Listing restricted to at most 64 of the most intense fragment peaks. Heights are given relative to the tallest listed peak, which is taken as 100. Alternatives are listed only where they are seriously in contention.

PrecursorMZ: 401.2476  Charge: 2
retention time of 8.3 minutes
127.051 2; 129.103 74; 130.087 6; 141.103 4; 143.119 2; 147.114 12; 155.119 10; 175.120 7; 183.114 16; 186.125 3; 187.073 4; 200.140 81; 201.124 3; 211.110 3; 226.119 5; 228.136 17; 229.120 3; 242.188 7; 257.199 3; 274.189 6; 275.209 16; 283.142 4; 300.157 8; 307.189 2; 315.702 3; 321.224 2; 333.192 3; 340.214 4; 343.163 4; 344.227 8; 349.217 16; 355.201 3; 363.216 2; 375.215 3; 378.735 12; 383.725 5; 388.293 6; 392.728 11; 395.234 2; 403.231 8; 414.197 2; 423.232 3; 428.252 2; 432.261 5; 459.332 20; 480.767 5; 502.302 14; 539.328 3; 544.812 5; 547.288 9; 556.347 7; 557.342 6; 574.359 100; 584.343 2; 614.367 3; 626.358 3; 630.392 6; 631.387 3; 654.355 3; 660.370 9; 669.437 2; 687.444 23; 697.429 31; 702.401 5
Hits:
1) NLDALKK, probability 99%
Monoisotopic mass: 800.4756 Da
Precursor mass error: +6.3 ppm
Protein match: Tryptophan--tRNA ligase (trpS, A0A4P6HIJ7)
Precursor neutral mass: 800.481 Da
Identified fragments:
mz,ion
147.114,y1
275.209,y2
388.293,y3
459.332,y4
574.359,y5
687.444,y6
344.227,y6^2
228.136,b2
343.163,b3
414.197,b4
129.103,y1-18
130.087,y1-17
257.199,y2-18
556.347,y5-18
669.437,y6-18
211.110,b2-17
200.140,a2
187.073,internal DA
201.124,internal LD-28
229.120,internal LD
242.188,internal LK
300.157,internal LDA
428.252,internal DALK

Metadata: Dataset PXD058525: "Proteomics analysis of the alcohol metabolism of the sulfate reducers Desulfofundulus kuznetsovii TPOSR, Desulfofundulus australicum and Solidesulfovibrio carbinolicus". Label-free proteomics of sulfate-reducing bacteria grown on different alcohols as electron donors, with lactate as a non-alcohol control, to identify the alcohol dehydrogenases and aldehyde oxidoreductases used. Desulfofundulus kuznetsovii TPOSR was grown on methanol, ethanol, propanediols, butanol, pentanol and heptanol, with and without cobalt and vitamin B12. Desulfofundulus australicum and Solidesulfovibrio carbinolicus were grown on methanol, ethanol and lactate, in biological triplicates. Conditions of this sample: material: cells; genotype: wild type; treatment: electron donor: ethanol; dose: 20 mM; medium: sulfate basal medium with cobalt and vitamin B12; time: mid-exponential phase. Digestion enzyme: trypsin. Acquisition details: instrument Orbitrap Exploris 480, fragmentation HCD.